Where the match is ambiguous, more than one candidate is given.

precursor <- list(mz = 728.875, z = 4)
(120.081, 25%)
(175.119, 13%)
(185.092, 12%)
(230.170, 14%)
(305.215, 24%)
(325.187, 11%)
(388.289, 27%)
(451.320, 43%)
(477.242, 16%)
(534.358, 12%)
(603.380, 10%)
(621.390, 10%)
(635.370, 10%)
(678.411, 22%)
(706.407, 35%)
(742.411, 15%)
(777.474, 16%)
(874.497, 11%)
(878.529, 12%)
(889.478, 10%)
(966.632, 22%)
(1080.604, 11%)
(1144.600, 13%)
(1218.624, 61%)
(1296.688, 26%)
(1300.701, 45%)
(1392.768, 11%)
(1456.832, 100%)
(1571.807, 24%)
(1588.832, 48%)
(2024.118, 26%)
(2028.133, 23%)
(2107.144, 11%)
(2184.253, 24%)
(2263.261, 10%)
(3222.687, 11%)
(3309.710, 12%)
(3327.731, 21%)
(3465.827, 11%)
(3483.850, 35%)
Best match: TTSFAESC(cam)K(tmtpro)PVQQPSAFGSM(ox)K(tmtpro)
ID confidence: 0.60
Interpreted peaks: {"451.320": "y1+", "120.081": "Imm-F", "305.215": "intact tag", "678.411": "y4-CH4SO+", "742.411": "y4+", "1144.600": "y8+", "534.358": "y2-CH4SO+", "185.092": "b2-H2O+", "1080.604": "y8-CH4SO+", "889.478": "y5+", "621.390": "y3-CH4SO+"}

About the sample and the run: Species of origin: Rattus norvegicus. Conditions of this sample: material: hippocampus; time: young adult (8 weeks old at start); tmt mix: ethanol gavage and water gavage rats; fraction: 3. Cleavage enzyme: trypsin. Instrument for these spectra: Q Exactive HF.